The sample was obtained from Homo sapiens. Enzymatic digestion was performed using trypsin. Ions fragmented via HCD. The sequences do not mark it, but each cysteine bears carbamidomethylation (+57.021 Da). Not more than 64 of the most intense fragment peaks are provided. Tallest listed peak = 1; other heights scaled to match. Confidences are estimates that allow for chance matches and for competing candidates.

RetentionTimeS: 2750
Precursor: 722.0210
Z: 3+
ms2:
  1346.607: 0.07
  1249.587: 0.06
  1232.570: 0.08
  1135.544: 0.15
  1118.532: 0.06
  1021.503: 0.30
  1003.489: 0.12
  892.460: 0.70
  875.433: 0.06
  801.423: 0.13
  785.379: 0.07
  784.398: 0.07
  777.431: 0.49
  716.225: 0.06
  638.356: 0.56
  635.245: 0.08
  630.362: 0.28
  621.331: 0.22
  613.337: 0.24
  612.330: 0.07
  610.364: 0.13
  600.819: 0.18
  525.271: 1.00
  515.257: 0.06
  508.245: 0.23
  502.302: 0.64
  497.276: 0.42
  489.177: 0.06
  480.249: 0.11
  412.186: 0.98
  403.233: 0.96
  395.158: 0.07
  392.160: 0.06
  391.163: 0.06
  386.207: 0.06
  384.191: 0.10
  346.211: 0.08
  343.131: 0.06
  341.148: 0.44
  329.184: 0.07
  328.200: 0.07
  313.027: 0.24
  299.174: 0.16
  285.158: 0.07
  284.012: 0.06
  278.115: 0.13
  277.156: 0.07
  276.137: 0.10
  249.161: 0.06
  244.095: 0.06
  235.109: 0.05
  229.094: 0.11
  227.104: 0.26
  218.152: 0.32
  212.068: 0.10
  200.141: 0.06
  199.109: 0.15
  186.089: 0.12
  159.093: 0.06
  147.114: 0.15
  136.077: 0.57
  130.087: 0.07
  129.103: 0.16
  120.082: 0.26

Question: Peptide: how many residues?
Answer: Residue count: 19.

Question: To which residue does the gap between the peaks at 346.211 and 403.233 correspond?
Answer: The distance between the peaks is 57.022, which fits the residue mass of glycine (G), 57.021.

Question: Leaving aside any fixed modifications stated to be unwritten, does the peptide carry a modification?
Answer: No reportable modification.

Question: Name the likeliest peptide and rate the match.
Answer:
1. PENAIIYNNNEDFQVGQAK	99%

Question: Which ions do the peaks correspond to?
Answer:
- 525.27: b5
- 412.19: b4
- 403.23: y4
- 892.46: y8
- 502.30: y5
- 136.08: imm(Y)
- 638.36: b6
- 777.43: y7
- 341.15: b3
- 497.28: a5
- 218.15: y2
- 1021.50: y9
- 630.36: y6
- 227.10: b2
- 120.08: imm(F)
- 613.34: y6-NH3
- 508.25: b5-NH3
- 621.33: b6-NH3
- 299.17: int(NAI)
- 129.10: y1-H2O
- 147.11: y1
- 1135.54: y10
- 199.11: a2
- 801.42: b7
- 610.36: a6
- 278.12: int(YN)
- 1003.49: y9-H2O
- 186.09: int(NA)
- 229.09: int(NN)
- 384.19: a4
- 276.14: int(FQ)
- 1232.57: y11-NH3
- 346.21: y3
- 277.16: int(IY)
- 130.09: y1-NH3
- 395.16: b4-NH3
- 1346.61: y12-NH3
- 328.20: y3-H2O
- 329.18: y3-NH3
- 784.40: b7-NH3
- 285.16: int(QVG)
- 1249.59: y11
- 386.21: y4-NH3
- 244.10: int(EN)
- 249.16: int(IY-CO)
- 200.14: y2-H2O
- 875.43: y8-NH3
- 391.16: int(DFQ)
- 392.16: int(YNN)

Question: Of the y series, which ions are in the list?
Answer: y1, y2, y3, y4, y5, y6, y7, y8, y9, y10 and y11.

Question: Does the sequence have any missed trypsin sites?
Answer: It has none.